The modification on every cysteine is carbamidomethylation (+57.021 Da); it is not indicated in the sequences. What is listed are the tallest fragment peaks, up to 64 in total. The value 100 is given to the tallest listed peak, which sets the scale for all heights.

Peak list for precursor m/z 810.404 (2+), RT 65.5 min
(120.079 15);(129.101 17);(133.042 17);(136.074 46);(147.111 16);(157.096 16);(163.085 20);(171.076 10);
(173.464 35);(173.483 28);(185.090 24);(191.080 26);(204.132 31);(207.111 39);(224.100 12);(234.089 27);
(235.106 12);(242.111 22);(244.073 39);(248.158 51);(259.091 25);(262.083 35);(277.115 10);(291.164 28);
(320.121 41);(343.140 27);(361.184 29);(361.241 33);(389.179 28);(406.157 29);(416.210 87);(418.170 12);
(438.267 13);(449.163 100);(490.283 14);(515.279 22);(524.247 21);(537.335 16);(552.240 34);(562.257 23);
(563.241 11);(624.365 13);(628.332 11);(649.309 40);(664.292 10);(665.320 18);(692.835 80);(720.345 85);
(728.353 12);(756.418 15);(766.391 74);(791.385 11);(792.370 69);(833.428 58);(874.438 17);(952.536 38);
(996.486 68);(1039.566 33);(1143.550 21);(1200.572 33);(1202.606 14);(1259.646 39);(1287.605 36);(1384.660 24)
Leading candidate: CTVGYSPVLQVPDGK, probability 90%
Modifications: only the fixed ones
Calculated mass: 1618.8025 Da
Matched intensity: 27%
Backbone bonds with an ion: 10 of 14
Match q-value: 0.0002
Precursor neutral mass: 1618.793 Da
Order not fixed by the main ion series: C1-T2, P7-V8, L9-Q10, P12-D13
Fragment matches:
y1	147.111
y2	204.132
y4	416.210
y5	515.279
y7	756.418
y9	952.536
y10	1039.566
y12	1259.646
b2	262.083
b4	418.170
y1-18	129.101
b2-18	244.073
b3-18	343.140
a1	133.042
a2	234.089
int PVLQ	438.267
int PVLQV	537.335
immonium Y	136.074
Likely interfering peptide: YAPSGFYIASGDVSGK (2+, m/z 809.89): b2 235.106, y3 291.164, y7 649.309, y8 720.345, y9 833.428, y10 996.486, y11 1143.550, y12 1200.572, y13 1287.605, y14 1384.660

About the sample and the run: organism=Labeo rohita. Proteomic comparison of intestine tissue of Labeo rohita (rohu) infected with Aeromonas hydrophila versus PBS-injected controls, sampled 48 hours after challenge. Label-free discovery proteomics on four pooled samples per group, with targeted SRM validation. The sample: material: intestine tissue; treatment: vehicle (PBS injection); time: 48 hours post infection. The protease here was trypsin. The mass spectrometer used was Orbitrap Fusion, with HCD as the fragmentation method.